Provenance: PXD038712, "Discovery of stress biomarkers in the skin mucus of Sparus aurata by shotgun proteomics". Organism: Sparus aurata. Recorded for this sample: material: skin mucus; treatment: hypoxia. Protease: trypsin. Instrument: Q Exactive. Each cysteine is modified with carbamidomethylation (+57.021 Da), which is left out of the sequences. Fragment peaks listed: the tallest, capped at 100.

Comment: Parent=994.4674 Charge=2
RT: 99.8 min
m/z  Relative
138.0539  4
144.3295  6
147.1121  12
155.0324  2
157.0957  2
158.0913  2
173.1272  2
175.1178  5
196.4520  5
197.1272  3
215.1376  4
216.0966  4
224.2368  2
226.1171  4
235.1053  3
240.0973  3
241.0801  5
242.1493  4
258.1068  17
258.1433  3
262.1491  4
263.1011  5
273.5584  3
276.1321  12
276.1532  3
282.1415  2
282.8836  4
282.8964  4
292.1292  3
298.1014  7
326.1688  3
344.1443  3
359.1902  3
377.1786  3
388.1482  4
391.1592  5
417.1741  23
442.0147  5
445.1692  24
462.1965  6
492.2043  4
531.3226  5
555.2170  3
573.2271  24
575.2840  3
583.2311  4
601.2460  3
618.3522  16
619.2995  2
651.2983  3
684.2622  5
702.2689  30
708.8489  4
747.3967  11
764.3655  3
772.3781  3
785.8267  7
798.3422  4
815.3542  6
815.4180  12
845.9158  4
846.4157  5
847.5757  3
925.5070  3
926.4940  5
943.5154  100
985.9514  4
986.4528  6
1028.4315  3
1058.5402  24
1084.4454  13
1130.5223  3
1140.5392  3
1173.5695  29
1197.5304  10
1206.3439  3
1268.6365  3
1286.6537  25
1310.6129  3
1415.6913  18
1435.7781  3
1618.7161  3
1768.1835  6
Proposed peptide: [-17.0265]-QADFQELDDPVESRVEK
Confidence in the match: near certain
Competing matches: none
Elemental formula: C85H130N22O33
Monoisotopic mass: 1986.9171 Da
Organism: Sparus aurata
Order not shown by the fragments: Q1-D3, P10-V11, R14-V15
Peak identities:
y1	147.1121
int PV	197.1272
int DF-CO	235.1053
int QE-H2O	240.0973
int QE	258.1068
y2-H2O	258.1433
int DF	263.1011
int FQ	276.1321
y2	276.1532
b3	298.1014
int PVE	326.1688
int LDD	344.1443
int DFQ	391.1592
a4	417.1741
b4	445.1692
int ADFQ	462.1965
y4	531.3226
b5-H2O	555.2170
b5	573.2271
y5	618.3522
b6-H2O	684.2622
b6	702.2689
y6	747.3967
y13²⁺	772.3781
b14-H2O²⁺	798.3422
b7	815.3542
y14²⁺	845.9158
y14²⁺+i	846.4157
y8-H2O	925.5070
y8-NH3	926.4940
y8	943.5154
precursor-NH3²⁺	985.9514
precursor-NH3²⁺+i	986.4528
y9	1058.5402
y10	1173.5695
y11-H2O	1268.6365
y11	1286.6537
y12	1415.6913